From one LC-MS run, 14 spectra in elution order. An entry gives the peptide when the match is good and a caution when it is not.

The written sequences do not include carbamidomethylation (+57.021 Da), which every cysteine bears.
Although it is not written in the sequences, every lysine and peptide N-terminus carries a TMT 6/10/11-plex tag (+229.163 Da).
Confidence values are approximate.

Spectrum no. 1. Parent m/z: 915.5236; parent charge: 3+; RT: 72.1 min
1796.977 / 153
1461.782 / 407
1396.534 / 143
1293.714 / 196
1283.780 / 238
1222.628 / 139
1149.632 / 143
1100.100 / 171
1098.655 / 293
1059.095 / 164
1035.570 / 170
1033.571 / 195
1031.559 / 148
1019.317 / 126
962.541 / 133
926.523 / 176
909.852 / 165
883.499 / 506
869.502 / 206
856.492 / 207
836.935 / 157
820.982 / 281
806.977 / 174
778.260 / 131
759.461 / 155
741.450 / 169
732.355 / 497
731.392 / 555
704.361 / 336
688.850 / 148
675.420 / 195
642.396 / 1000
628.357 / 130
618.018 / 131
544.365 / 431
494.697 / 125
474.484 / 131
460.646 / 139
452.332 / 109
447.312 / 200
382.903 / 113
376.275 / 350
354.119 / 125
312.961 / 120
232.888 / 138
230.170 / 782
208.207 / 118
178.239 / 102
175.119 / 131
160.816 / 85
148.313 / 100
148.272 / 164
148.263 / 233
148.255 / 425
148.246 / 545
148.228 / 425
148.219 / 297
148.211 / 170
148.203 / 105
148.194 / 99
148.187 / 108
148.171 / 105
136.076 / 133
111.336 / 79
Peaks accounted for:
y1: 376.275
y2: 447.312
y4: 675.420
y7: 962.541
y8: 1033.571
y12: 1461.782
y12²⁺: 731.392
y16²⁺: 1059.095
b4: 628.357
b5: 741.450
b6: 869.502
b7: 926.523
b8: 1283.780
b8²⁺: 642.396
b11²⁺: 820.982
b12²⁺: 856.492
b16²⁺: 1035.570
b17²⁺: 1100.100
b18²⁺: 1149.632
b13-NH3²⁺: 883.499
precursor-NH3³⁺: 909.852
imm(Y): 136.076
intact tag: 230.170
Match: NQGVIQGKPPYAASAEEVAK
Confidence: 0.99
Other possibilities: none close
Mods: only the fixed ones
Molecular formula: C114[13C]12H205N28[15N]3O36
Precursor error: +0.5 ppm
Backbone bonds with an ion: 12 of 19
Protein match: Family with sequence similarity 120A (FAM120A, A0ABI7WZ86)
Order not shown by the fragments: N1-V4, P9-Y11, S14-E16

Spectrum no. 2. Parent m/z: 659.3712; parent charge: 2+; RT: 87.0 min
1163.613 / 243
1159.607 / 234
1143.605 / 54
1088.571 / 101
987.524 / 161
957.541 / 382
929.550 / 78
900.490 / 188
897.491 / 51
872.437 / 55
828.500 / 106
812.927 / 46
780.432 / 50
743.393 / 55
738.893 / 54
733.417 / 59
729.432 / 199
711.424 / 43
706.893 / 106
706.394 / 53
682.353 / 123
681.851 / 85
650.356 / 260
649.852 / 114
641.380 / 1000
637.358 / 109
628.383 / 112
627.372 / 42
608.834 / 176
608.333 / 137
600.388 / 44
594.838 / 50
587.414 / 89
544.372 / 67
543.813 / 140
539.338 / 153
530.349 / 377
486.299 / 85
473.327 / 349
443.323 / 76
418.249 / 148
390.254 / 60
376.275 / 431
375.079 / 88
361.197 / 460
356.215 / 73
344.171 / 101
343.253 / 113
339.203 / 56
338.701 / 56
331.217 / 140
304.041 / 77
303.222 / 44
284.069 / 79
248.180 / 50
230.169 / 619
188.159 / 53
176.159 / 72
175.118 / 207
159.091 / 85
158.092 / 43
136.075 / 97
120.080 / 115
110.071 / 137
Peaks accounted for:
y1: 175.118
y2: 361.197
y7: 900.490
y8: 987.524
b1: 331.217
b2: 418.249
b4: 628.383
b5: 729.432
b6: 828.500
b7: 957.541
y1-NH3: 158.092
y2-NH3: 344.171
b5-H2O: 711.424
a1: 303.222
a2: 390.254
a4: 600.388
a7: 929.550
imm(W): 159.091
intact tag: 230.169
Match: TSPITVEWR
Confidence: 0.50
Other possibilities: TSPLTVEWR 0.50
Mass alone cannot separate the I and L versions.

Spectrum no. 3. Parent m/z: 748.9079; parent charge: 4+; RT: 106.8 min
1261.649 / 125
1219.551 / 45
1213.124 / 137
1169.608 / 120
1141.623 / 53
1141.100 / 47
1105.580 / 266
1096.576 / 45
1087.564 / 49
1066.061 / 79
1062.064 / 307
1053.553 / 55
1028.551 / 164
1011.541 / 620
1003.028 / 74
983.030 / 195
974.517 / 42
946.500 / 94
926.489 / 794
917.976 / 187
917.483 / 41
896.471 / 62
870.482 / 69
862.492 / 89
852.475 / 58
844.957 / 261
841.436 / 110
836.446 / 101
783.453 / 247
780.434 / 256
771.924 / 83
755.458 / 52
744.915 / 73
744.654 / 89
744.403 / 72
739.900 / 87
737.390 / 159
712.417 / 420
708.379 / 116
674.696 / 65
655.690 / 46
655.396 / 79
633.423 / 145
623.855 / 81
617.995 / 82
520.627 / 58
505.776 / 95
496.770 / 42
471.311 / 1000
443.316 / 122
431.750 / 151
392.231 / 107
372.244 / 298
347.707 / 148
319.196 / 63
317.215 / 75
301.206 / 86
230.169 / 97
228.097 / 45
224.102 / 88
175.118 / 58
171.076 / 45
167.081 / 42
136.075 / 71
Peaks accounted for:
y1: 175.118
y3: 633.423
y3²⁺: 317.215
y5: 862.492
y5²⁺: 431.750
y8²⁺: 623.855
y10²⁺: 744.915
y11²⁺: 780.434
y11³⁺: 520.627
y12²⁺: 844.957
y13²⁺: 926.489
y13³⁺: 617.995
y14²⁺: 983.030
y14³⁺: 655.690
y15²⁺: 1011.541
y15³⁺: 674.696
y16²⁺: 1062.064
y16³⁺: 708.379
y17²⁺: 1105.580
y17³⁺: 737.390
y18²⁺: 1141.100
y19²⁺: 1169.608
y20²⁺: 1213.124
y21²⁺: 1261.649
y21³⁺: 841.436
b1: 301.206
b2: 372.244
b3: 471.311
b5: 655.396
b6: 712.417
b7: 783.453
b8: 870.482
b10: 1028.551
b19²⁺: 1066.061
y11-NH3²⁺: 771.924
y12-NH3²⁺: 836.446
y13-H2O²⁺: 917.483
y13-NH3²⁺: 917.976
y14-NH3²⁺: 974.517
y15-NH3²⁺: 1003.028
y16-NH3²⁺: 1053.553
y17-H2O²⁺: 1096.576
b8-H2O: 852.475
a3: 443.316
a7: 755.458
precursor-H2O⁴⁺: 744.403
precursor-NH3⁴⁺: 744.654
imm(Y): 136.075
intact tag: 230.169
Match: AAVPSGASTGIYEALELRDNDKTR
Confidence: 0.99
Other possibilities: none close
Mods: only the fixed ones
Molecular formula: C123[13C]8H216N34[15N]2O43
Precursor error: -0.2 ppm
Backbone bonds with an ion: 18 of 23
Protein match: phosphopyruvate hydratase (ENO1, A0ABI8AHC4)
Order not shown by the fragments: L15-E16, L17-D19, N20-D21, K22-T23

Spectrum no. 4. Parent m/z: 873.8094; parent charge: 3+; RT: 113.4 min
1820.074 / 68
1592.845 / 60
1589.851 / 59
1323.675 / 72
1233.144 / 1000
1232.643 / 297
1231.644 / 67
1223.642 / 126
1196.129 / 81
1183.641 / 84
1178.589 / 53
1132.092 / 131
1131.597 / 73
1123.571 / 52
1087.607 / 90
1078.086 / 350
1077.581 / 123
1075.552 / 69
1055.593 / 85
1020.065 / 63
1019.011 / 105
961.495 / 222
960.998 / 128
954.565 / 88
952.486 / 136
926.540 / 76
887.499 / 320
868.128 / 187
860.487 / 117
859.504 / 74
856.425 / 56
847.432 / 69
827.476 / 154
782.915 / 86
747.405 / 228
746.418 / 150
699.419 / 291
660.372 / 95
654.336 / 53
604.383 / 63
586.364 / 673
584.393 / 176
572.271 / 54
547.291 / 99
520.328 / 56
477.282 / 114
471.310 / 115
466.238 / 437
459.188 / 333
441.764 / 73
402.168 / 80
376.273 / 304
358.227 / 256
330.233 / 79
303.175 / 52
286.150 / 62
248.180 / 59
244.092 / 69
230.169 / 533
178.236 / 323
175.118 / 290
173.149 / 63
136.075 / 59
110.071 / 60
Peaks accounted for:
y1: 175.118
y2: 303.175
y3: 466.238
y8: 1323.675
y10²⁺: 782.915
y11²⁺: 847.432
y13²⁺: 960.998
y16²⁺: 1131.597
b1: 358.227
b2: 471.310
b3: 584.393
b4: 699.419
b5: 827.476
b6: 926.540
b7: 1055.593
b8: 1183.641
b13²⁺: 1020.065
b14²⁺: 1077.581
y2-NH3: 286.150
y7-NH3: 1178.589
y13-NH3²⁺: 952.486
a1: 330.233
precursor-NH3³⁺: 868.128
imm(Y): 136.075
intact tag: 230.169
y13²⁺ isotope: 961.495
y16²⁺ isotope: 1132.092
Match: QLLDQVEQIQKEQDYQR
Confidence: 0.99
Other possibilities: none close
Mods: only the fixed ones
Molecular formula: C108[13C]8H189N29[15N]2O37
Precursor error: -0.2 ppm
Backbone bonds with an ion: 13 of 16
Protein match: GOLD domain-containing protein (TMED4, A0ABI7XRY0)
Order not shown by the fragments: Q10-Q13

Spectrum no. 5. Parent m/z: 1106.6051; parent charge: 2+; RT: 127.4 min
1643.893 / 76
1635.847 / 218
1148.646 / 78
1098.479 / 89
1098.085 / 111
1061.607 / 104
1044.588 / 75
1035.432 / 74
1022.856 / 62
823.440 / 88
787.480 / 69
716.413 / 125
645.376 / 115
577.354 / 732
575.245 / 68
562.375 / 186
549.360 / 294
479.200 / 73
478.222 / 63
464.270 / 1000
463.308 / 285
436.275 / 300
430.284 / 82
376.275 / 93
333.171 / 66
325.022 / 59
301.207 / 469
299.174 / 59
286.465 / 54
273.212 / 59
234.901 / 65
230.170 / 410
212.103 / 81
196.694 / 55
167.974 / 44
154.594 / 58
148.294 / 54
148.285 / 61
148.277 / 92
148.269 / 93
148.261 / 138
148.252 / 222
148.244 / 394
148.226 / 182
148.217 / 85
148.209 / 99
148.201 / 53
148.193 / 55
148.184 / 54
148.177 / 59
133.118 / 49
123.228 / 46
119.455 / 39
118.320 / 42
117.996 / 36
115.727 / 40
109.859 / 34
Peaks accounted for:
y1: 376.275
y2: 463.308
y3: 562.375
y8: 1061.607
y9: 1148.646
y13: 1635.847
b1: 301.207
b2: 464.270
b3: 577.354
y8-NH3: 1044.588
a1: 273.212
a2: 436.275
a3: 549.360
precursor-NH3²⁺: 1098.085
internal-PN: 212.103
internal-PNFES: 575.245
intact tag: 230.170
Match: AYIPNFESGTNNLVSK
Confidence: 0.99
Other possibilities: none close
Mods: only the fixed ones
Molecular formula: C94[13C]8H160N22[15N]2O30
Precursor error: +0.7 ppm
Backbone bonds with an ion: 8 of 15
Protein match: EGF-like domain-containing protein (LRP2, A0ABI8A380)
Order not shown by the fragments: P4-E7, G9-L13

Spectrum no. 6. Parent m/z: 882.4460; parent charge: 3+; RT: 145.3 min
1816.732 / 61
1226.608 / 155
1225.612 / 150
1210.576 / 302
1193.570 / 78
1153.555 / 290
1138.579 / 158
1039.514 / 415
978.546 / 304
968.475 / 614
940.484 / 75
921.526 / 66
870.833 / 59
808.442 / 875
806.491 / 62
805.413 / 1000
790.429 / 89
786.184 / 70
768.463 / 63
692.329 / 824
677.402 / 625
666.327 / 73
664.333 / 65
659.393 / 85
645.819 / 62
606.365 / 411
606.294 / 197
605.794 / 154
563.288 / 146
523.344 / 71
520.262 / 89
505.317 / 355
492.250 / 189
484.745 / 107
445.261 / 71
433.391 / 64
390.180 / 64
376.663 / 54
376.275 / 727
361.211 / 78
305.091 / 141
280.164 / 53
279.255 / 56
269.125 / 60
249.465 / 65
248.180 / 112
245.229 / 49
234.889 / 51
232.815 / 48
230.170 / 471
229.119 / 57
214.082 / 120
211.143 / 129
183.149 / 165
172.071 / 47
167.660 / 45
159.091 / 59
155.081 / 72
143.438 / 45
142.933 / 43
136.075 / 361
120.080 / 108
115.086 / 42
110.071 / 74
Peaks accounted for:
y1: 376.275
y2: 505.317
y3: 606.365
y4: 677.402
y5: 808.442
y6: 921.526
y7: 978.546
y8: 1138.579
y9: 1225.612
b1: 361.211
b2: 492.250
b3: 563.288
b4: 692.329
b5: 805.413
b6: 968.475
b7: 1039.514
b8: 1153.555
b9: 1210.576
y4-H2O: 659.393
y5-H2O: 790.429
a4: 664.333
a6: 940.484
internal-GP: 155.081
internal-NG: 172.071
internal-PI-CO: 183.149
internal-PI: 211.143
internal-NGP: 269.125
internal-SCG: 305.091
imm(Y): 136.075
intact tag: 230.170
y9 isotope: 1226.608
Match: MMAEIYANGPISCGIMATEK
Confidence: 0.99
Other possibilities: none close
Mods: only the fixed ones
Molecular formula: C108[13C]8H191N25[15N]2O34S4
Precursor error: +0.9 ppm
Backbone bonds with an ion: 18 of 19
Protein match: cathepsin X (CTSZ, A0ABI7WAP7)
Order not shown by the fragments: P10-I11

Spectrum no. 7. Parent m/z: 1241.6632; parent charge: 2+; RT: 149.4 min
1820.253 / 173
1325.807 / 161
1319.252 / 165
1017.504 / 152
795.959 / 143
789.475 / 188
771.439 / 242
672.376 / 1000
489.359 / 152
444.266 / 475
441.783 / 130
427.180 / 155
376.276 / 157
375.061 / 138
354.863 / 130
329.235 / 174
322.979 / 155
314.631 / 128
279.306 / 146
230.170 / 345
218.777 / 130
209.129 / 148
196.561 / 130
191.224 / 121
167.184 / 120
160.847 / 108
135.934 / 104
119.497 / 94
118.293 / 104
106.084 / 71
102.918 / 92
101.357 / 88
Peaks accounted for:
y1: 376.276
y2: 489.359
y4: 789.475
b1: 329.235
b2: 444.266
b4: 672.376
b5: 771.439
internal-DVPD: 427.180
intact tag: 230.170
Match: VDIDVPDVDVQGPDWNLK
Confidence: 0.90
Other possibilities: none close
Mods: only the fixed ones
Molecular formula: C106[13C]8H178N24[15N]2O35
Precursor error: -1.6 ppm
Backbone bonds with an ion: 7 of 17
Protein match: AHNAK nucleoprotein (AHNAK, A0ABI8ARF9)
Order not shown by the fragments: I3-D4, P6-D14, W15-N16

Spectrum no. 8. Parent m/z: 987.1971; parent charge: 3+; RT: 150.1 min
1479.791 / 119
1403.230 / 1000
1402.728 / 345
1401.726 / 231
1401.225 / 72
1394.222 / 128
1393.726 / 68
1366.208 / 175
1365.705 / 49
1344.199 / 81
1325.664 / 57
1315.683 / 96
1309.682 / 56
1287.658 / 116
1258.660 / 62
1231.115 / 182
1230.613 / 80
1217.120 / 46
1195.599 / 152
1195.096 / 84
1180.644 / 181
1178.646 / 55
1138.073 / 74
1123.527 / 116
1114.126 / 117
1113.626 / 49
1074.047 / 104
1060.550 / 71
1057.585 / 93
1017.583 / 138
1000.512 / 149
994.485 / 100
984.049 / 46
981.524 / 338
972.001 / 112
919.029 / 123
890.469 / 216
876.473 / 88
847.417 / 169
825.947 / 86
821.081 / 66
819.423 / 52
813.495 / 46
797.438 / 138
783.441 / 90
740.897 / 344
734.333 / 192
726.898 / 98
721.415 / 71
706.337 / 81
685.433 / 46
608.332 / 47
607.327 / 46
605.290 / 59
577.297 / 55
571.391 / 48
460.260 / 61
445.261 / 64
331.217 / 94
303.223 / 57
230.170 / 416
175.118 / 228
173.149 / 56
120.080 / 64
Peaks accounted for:
y1: 175.118
y5: 571.391
y6: 685.433
y7: 813.495
y9: 1017.583
y10: 1180.644
y11: 1309.682
y13: 1479.791
y14²⁺: 919.029
y17²⁺: 1113.626
b1: 331.217
b2: 445.261
b3: 605.290
b4: 734.333
b5: 847.417
b6: 994.485
b7: 1123.527
b8²⁺: 740.897
b9²⁺: 797.438
b10²⁺: 825.947
b11²⁺: 890.469
b12²⁺: 972.001
b13²⁺: 1000.512
b14²⁺: 1074.047
b15²⁺: 1138.073
b16²⁺: 1195.096
b17²⁺: 1230.613
a1: 303.223
a3: 577.297
a4: 706.337
a5: 819.423
precursor-NH3³⁺: 981.524
imm(F): 120.080
intact tag: 230.170
y17²⁺ isotope: 1114.126
b16²⁺ isotope: 1195.599
b17²⁺ isotope: 1231.115
Match: TNCELFEKLGEYGFQNALLVR
Confidence: 0.99
Other possibilities: none close
Mods: only the fixed ones
Molecular formula: C128[13C]8H213N31[15N]2O38S
Precursor error: +0.5 ppm
Backbone bonds with an ion: 18 of 20
Protein match: Albumin (ALB, P49064)
Order not shown by the fragments: L18-V20

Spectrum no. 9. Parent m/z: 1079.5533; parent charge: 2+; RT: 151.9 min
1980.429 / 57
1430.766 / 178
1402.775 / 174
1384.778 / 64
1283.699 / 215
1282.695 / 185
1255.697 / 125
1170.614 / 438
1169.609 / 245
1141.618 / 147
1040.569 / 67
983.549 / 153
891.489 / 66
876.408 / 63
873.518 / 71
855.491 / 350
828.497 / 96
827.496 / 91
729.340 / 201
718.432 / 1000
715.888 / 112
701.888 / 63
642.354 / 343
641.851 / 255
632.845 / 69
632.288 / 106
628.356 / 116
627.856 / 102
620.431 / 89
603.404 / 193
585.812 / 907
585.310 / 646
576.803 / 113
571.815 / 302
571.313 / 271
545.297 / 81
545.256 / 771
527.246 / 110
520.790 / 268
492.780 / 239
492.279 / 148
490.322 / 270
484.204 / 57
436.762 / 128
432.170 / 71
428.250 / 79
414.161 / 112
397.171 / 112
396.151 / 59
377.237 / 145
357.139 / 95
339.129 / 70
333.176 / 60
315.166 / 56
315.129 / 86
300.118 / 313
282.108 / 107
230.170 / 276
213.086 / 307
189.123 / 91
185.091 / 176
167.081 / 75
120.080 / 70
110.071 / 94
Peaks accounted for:
y2: 189.123
y4: 333.176
y6: 545.256
y7: 632.288
y8: 729.340
y9: 876.408
b1: 377.237
b2: 490.322
b3: 603.404
b4: 718.432
b5: 855.491
b6: 983.549
b7: 1040.569
b8: 1169.609
b9: 1282.695
b9²⁺: 641.851
y4-H2O: 315.166
y6-H2O: 527.246
b9-H2O²⁺: 632.845
a5: 827.496
a8: 1141.618
internal-SPD-H2O: 282.108
internal-SPD: 300.118
internal-QGE: 315.129
internal-PDSG: 357.139
internal-PSPD: 397.171
internal-PDSGG: 414.161
internal-PSPDS: 484.204
imm(H): 110.071
imm(F): 120.080
intact tag: 230.170
b9²⁺ isotope: 642.354
a5 isotope: 828.497
b9 isotope: 1283.699
Match: FLLDHQGELFPSPDSGGL
Confidence: 0.99
Other possibilities: none close
Mods: only the fixed ones
Molecular formula: C96[13C]4H149N22[15N]O30
Precursor error: -1.1 ppm
Backbone bonds with an ion: 14 of 17
Protein match: Rho GTPase activating protein 1 (ARHGAP1, A0ABI7XR39)
Order not shown by the fragments: P13-D14, S15-G16, G17-L18

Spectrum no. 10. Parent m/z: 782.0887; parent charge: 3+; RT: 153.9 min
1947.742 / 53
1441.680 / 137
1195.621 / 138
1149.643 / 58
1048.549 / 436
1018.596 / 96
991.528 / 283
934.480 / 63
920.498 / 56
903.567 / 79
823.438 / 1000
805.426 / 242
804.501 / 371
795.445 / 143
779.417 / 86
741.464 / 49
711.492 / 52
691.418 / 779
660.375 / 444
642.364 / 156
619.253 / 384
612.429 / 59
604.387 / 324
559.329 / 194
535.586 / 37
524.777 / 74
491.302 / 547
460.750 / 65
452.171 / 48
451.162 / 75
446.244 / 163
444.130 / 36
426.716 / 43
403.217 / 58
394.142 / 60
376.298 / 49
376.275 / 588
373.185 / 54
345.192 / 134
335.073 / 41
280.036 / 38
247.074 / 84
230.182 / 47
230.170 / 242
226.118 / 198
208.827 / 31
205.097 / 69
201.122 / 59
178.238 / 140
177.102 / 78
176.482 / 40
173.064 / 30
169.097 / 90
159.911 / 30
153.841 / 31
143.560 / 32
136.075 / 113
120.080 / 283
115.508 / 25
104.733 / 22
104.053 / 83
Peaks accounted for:
y1: 376.275
y2: 491.302
y3: 604.387
y4: 691.418
y5: 804.501
y6: 903.567
y7: 1018.596
y8: 1149.643
b2: 446.244
b3: 559.329
b4: 660.375
b5: 823.438
b6: 920.498
b7: 991.528
b8: 1048.549
b9: 1195.621
b11: 1441.680
b4-H2O: 642.364
b5-H2O: 805.426
a5: 795.445
internal-PA: 169.097
internal-GF-CO: 177.102
internal-IS: 201.122
internal-GF: 205.097
internal-PAG: 226.118
internal-MD: 247.074
internal-PAGF: 373.185
internal-FMD: 394.142
internal-GFMD: 451.162
internal-PAGFMD: 619.253
imm(M): 104.053
imm(F): 120.080
imm(Y): 136.075
intact tag: 230.170
Match: TDITYPAGFMDVISIDK
Confidence: 0.99
Other possibilities: none close
Mods: only the fixed ones
Molecular formula: C101[13C]8H172N20[15N]2O32S
Precursor error: +0.2 ppm
Backbone bonds with an ion: 15 of 16
Protein match: Small ribosomal subunit protein eS4 (RPS4X, P62705)
Order not shown by the fragments: T1-D2

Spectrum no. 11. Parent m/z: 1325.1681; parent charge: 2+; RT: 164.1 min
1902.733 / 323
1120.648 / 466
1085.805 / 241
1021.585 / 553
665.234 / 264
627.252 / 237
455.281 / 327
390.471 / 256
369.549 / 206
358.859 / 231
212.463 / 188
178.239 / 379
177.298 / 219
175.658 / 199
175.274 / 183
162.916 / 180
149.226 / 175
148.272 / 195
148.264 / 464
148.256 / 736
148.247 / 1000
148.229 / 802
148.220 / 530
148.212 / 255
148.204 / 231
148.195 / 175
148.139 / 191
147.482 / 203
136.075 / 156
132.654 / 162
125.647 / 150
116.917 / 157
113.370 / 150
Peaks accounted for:
b3: 455.281
b8: 1021.585
b9: 1120.648
imm(Y): 136.075
Match: GPAPLNLEVPSYEFTGDDMVIVG
Confidence: 0.60
Other possibilities: something unlisted 0.40

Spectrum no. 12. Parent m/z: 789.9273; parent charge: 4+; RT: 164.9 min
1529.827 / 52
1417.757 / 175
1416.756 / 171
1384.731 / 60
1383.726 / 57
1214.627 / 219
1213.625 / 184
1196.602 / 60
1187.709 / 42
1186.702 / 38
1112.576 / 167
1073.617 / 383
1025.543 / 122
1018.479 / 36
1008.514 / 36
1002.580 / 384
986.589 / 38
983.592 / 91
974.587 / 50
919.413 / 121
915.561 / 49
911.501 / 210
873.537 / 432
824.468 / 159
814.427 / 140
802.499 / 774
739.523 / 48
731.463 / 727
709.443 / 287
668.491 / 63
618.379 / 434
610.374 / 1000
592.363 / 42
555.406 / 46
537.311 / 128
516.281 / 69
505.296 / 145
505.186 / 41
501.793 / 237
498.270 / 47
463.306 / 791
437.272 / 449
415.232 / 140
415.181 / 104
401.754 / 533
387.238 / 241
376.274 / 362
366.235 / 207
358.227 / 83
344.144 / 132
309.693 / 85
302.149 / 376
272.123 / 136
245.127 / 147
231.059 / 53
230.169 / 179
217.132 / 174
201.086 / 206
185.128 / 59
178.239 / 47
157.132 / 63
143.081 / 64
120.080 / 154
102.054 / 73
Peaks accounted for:
y1: 376.274
y2: 463.306
y3: 610.374
y4: 709.443
y5: 824.468
y6: 911.501
y7: 1025.543
y8: 1112.576
y9: 1213.625
y11: 1383.726
y13²⁺: 814.427
b1: 358.227
b2: 505.296
b3: 618.379
b4: 731.463
b5: 802.499
b6: 873.537
b7: 1002.580
b8: 1073.617
b9: 1186.702
b11: 1416.756
b12: 1529.827
y3-H2O: 592.363
y7-NH3: 1008.514
y9-NH3: 1196.602
a7: 974.587
internal-AA: 143.081
internal-LA-CO: 157.132
internal-LA: 185.128
internal-AE: 201.086
internal-PF-CO: 217.132
internal-DD: 231.059
internal-PF: 245.127
internal-AAE: 272.123
internal-PFG: 302.149
internal-IDD: 344.144
internal-AIDD: 415.181
internal-IPFG: 415.232
internal-PFGIT: 516.281
imm(E): 102.054
imm(F): 120.080
intact tag: 230.169
b9 isotope: 1187.709
y9 isotope: 1214.627
y11 isotope: 1384.731
b11 isotope: 1417.757
Match: QFLLAAEAIDDIPFGITSNSDVFSK
Confidence: 0.99
Other possibilities: none close
Mods: only the fixed ones
Molecular formula: C139[13C]8H228N30[15N]2O44
Precursor error: +0.1 ppm
Backbone bonds with an ion: 21 of 24
Protein match: Protein disulfide-isomerase (P4HB, A0ABI7YP54)
Order not shown by the fragments: P13-F14, G15-I16

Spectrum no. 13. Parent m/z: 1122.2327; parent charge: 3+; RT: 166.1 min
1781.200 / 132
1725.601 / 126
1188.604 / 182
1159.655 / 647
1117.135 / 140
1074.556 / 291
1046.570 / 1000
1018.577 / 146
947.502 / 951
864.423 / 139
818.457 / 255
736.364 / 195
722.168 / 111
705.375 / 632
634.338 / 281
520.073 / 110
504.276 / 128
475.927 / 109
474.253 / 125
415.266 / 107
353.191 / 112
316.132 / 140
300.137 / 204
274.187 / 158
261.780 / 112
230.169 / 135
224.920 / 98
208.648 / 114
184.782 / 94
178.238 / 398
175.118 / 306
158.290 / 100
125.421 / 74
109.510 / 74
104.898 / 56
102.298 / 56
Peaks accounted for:
y1: 175.118
y2: 274.187
y4: 504.276
y6: 736.364
y7: 864.423
y9: 1074.556
y10: 1188.604
b4: 634.338
b5: 705.375
b6: 818.457
b7: 947.502
b8: 1046.570
b9: 1159.655
a8: 1018.577
internal-PM[+15.9949]A: 316.132
intact tag: 230.169
Match: AFADALEVIPM[+15.9949]ALAENSGMNPIQTMTEVR
Confidence: 0.50
Other possibilities: AFADALEVIPMALAENSGM[+15.9949]NPIQTMTEVR 0.35
The fragments leave the site open.
Protein match: T-complex protein 1 subunit epsilon (CCT5, A0ABI7YZ56)

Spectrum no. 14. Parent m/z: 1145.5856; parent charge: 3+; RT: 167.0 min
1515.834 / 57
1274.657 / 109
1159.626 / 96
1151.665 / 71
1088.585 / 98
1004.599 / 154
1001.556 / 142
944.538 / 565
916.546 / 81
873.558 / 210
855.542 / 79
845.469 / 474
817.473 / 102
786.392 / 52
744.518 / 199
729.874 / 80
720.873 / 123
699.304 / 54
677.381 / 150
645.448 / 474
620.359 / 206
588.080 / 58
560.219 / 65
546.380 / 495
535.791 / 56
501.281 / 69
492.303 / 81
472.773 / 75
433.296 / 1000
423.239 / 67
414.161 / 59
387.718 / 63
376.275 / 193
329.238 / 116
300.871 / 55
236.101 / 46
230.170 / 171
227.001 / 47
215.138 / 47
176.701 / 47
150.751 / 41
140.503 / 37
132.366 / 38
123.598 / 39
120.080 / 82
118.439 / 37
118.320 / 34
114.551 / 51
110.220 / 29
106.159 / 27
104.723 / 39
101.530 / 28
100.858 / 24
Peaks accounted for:
y1: 376.275
y2: 433.296
y3: 546.380
y4: 645.448
y5: 744.518
y6: 873.558
y7: 1004.599
y8: 1151.665
b1: 329.238
b2: 492.303
b3: 620.359
b4: 677.381
b6: 845.469
b7: 944.538
b8: 1001.556
b9: 1088.585
b10: 1159.626
b11: 1274.657
y6-H2O: 855.542
a6: 817.473
a7: 916.546
internal-TL: 215.138
imm(F): 120.080
intact tag: 230.170
Match: VYQGPAVGSADTTFTLSDEDFMEVVLGK
Confidence: 0.99
Other possibilities: none close
Mods: only the fixed ones
Molecular formula: C148[13C]8H242N32[15N]2O50S
Precursor error: -0.6 ppm
Backbone bonds with an ion: 18 of 27
Protein match: Hydroxysteroid 17-beta dehydrogenase 4 (HSD17B4, A0ABI7YI61)
Order not shown by the fragments: P5-A6, T12-D20

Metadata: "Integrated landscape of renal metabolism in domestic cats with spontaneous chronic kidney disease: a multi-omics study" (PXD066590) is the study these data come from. The sample derives from Felis catus. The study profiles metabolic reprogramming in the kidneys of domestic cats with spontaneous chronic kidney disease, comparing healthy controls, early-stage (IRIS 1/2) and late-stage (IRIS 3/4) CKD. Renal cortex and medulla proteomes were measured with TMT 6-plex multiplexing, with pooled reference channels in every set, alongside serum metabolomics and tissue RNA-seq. Sample details: material: kidney cortex. Digested with trypsin. Instrument of acquisition: Orbitrap Fusion Lumos.